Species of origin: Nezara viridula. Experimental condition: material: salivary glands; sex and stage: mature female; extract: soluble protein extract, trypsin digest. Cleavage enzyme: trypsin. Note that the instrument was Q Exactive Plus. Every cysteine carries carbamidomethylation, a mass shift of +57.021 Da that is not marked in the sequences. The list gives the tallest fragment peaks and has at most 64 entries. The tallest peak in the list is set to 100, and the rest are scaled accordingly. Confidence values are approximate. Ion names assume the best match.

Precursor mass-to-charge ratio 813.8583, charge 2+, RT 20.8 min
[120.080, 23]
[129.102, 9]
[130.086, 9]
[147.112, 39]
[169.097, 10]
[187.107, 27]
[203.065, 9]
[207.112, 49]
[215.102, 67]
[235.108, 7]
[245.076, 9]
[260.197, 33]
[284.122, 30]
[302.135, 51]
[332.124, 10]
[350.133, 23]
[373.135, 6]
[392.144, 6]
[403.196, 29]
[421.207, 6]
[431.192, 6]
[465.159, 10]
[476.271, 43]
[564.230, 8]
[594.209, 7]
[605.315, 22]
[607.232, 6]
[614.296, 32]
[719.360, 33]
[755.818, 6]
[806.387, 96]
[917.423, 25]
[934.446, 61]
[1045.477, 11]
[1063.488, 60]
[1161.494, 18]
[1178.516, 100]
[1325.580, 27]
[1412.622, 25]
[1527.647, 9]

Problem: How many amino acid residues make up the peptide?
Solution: 14 amino acid residues.

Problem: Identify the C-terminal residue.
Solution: Residue: lysine (K).

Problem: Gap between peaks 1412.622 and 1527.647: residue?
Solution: Subtraction gives 115.025, which matches the residue mass of aspartate (D) (115.027).

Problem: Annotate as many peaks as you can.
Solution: y1 (147.112); y2 (260.197); y4 (476.271); y5 (605.315); y6 (719.360); y7 (806.387); y8 (934.446); y9 (1063.488); y10 (1178.516); y11 (1325.580); y12 (1412.622); y13 (1527.647); b2 (215.102); b3 (302.135); b5 (564.230); y1-18 (129.102); y1-17 (130.086); y8-17 (917.423); y9-18 (1045.477); y10-17 (1161.494); y13-17^2+ (755.818); b3-18 (284.122); b4-18 (431.192); a2 (187.107); int DS (203.065); int SF-28 (207.112); int SF (235.108); int DE (245.076); int DSF-18 (332.124); int DSF (350.133); int DEQ (373.135); int FDE (392.144); int DSFD (465.159); immonium F (120.080)

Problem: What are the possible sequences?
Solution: VDSFDEQSNESEIK - firm

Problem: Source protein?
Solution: Tudor domain-containing protein (NEZAVI_LOCUS13113, A0A9P0HMD9), residues 276 to 289.

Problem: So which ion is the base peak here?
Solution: m/z 1178.516 represents y10, namely the last 10 residues (DEQSNESEIK), charge 1+.

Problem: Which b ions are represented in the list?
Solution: b2, b3 and b5.